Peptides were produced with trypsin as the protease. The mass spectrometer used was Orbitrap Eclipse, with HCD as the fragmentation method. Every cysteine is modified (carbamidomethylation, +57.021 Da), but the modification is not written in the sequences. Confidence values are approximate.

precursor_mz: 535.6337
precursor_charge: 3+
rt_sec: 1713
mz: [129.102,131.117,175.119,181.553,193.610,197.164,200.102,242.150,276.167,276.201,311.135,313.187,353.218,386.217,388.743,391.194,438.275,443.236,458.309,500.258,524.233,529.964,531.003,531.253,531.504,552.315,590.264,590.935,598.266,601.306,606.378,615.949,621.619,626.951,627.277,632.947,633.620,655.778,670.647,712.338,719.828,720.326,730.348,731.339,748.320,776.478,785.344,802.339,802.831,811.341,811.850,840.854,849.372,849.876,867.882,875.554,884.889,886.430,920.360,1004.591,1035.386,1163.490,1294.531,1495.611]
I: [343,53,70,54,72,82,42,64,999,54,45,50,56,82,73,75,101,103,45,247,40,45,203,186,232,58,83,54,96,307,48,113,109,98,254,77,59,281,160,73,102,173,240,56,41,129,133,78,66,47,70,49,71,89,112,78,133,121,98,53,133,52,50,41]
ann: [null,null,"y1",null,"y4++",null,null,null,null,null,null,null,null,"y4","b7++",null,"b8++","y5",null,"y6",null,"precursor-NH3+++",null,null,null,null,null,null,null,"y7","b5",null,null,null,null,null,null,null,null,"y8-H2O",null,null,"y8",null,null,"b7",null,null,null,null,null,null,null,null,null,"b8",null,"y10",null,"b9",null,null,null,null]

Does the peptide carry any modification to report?
Nope.

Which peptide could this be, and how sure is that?
KLHNILGVETGGPGGR [very strong]

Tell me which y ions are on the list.
y1, y4, y5, y6, y7, y8 and y10.